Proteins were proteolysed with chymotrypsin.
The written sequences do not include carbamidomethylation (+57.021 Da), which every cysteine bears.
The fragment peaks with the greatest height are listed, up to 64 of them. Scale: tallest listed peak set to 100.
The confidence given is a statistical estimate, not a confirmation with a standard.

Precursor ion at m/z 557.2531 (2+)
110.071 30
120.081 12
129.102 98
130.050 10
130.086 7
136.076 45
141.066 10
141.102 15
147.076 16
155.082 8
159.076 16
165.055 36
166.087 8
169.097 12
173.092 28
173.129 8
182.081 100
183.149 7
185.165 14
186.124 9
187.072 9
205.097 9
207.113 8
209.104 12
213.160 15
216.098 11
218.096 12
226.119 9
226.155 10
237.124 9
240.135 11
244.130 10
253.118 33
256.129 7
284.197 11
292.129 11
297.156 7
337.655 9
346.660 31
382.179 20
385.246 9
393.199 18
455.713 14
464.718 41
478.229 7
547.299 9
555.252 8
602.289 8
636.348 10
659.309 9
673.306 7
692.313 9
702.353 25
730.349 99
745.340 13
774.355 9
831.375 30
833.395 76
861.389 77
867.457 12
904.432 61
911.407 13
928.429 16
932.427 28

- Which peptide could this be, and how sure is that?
  TTQRDGAMAY (prob. 0.99)

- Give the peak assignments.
  imm. Y (136.076), y1 (182.081), y2 (253.118), b5 (602.289), b6 (659.309), a7 (702.353), b7 (730.349), a8 (833.395), b8 (861.389), a9 (904.432), y8 (911.407), b9 (932.427)